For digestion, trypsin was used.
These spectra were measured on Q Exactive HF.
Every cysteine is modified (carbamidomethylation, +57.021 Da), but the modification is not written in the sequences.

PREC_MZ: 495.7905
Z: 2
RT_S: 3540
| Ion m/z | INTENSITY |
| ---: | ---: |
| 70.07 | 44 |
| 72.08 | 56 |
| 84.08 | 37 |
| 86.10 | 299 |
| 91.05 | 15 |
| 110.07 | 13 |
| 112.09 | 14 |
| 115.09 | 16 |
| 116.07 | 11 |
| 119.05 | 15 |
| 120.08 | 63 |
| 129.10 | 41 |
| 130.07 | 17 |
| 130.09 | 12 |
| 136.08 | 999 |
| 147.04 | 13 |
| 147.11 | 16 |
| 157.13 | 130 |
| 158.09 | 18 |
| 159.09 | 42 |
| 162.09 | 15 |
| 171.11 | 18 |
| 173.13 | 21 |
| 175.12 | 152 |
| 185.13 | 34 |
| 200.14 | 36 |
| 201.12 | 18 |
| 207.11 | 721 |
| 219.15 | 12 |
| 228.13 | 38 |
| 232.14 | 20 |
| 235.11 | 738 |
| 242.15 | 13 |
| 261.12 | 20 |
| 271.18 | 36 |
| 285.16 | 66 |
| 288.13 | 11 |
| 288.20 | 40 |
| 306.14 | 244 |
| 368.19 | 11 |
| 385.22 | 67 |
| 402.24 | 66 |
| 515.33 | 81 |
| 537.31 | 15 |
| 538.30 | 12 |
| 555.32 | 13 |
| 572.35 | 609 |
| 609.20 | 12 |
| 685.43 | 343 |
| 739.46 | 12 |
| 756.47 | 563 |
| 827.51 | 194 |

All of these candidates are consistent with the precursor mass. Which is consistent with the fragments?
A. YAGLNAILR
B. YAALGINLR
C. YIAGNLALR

Option B: YAALGINLR. Per candidate, the matched b and y ions number 5 for A, 10 for B and 3 for C.

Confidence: very strong, 99%
Identified fragments: 175.12 = y1, 288.20 = y2, 402.24 = y3, 515.33 = y4, 572.35 = y5, 685.43 = y6, 756.47 = y7, 827.51 = y8, 235.11 = b2, 306.14 = b3, 158.09 = y1-NH3, 271.18 = y2-NH3, 385.22 = y3-NH3, 288.13 = b3-H2O, 207.11 = a2, 157.13 = AL-CO internal, 171.11 = LG internal, 185.13 = AL internal, 200.14 = IN-CO internal, 228.13 = IN internal, 242.15 = ALG internal, 285.16 = GIN internal, 86.10 = immonium L/I, 112.09 = immonium R-NH3, 136.08 = immonium Y